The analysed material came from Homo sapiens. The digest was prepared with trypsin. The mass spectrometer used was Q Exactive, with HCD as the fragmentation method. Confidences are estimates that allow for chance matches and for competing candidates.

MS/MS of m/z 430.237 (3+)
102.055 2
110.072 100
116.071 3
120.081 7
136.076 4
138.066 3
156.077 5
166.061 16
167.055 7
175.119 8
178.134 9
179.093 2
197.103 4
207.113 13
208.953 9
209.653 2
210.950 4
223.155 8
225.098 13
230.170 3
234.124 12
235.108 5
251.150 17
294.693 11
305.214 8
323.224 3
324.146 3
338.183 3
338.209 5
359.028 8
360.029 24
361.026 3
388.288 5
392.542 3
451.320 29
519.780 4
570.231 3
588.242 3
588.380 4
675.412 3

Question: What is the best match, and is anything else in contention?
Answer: LHSFESHK[TMTpro] [0.95]

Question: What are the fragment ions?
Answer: y1 +K[TMTpro] (451.320), y2 +H (588.380), y2 2+ (294.693), y3 +S (675.412), y3 2+ (338.209), y6 2+ +SFE (519.780), y7 3+ +H (392.542), b2 +LH (251.150), b3 +S (338.183), b4-H2O 2+ (234.124), a2 (223.155), int. HS-CO (197.103), int. SF-CO (207.113), int. HS (225.098), int. SF (235.108), immonium E (102.055), immonium H (110.072), immonium F (120.081), tag ion (305.214)